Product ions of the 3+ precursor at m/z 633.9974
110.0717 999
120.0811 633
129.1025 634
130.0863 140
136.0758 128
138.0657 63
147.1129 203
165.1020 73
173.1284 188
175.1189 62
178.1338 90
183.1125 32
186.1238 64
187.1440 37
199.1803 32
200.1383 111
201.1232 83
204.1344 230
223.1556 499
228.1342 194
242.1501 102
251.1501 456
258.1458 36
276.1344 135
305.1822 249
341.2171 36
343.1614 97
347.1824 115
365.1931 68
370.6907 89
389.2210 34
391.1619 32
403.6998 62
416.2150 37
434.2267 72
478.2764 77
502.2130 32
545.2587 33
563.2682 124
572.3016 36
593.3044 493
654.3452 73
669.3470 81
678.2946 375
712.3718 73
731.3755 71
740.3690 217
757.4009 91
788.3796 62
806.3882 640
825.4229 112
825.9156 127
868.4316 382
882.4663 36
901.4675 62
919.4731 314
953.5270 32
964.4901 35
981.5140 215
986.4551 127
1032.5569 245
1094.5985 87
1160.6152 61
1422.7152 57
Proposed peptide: HLNLDFQLIKDEETGK (prob. 99%)
Calculated monoisotopic mass: 1898.9738 Da; Precursor error: -1.8 ppm; Explained intensity: 86%; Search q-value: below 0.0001
Peak identities: 147.1129 (y1) | 204.1344 (y2) | 305.1822 (y3) | 434.2267 (y4) | 563.2682 (y5) | 678.2946 (y6) | 806.3882 (y7) | 403.6998 (y7++) | 919.4731 (y8) | 1032.5569 (y9) | 1160.6152 (y10) | 654.3452 (y11++) | 1422.7152 (y12) | 825.4229 (y14++) | 251.1501 (b2) | 365.1931 (b3) | 478.2764 (b4) | 593.3044 (b5) | 740.3690 (b6) | 370.6907 (b6++) | 868.4316 (b7) | 981.5140 (b8) | 1094.5985 (b9) | 129.1025 (y1-H2O) | 130.0863 (y1-NH3) | 186.1238 (y2-H2O) | 416.2150 (y4-H2O) | 545.2587 (y5-H2O) | 788.3796 (y7-H2O) | 901.4675 (y8-H2O) | 572.3016 (y10-NH3++) | 347.1824 (b3-H2O) | 964.4901 (b8-NH3) | 223.1556 (a2) | 953.5270 (a8) | 200.1383 (int(LN-CO)) | 228.1342 (int(LN)) | 242.1501 (int(QL)) | 276.1344 (int(FQ)) | 341.2171 (int(LNL)) | 343.1614 (int(NLD)) | 389.2210 (int(FQL)) | 391.1619 (int(DFQ)) | 502.2130 (int(KDEE)) | 110.0717 (imm. H) | 120.0811 (imm. F)

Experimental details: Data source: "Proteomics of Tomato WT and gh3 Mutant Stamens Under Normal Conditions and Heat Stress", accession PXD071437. organism=Solanum lycopersicum. Experimental condition: strain: Micro-Tom; material: stamens from 10 mm floral buds. For digestion, trypsin was used. Instrument | Q Exactive.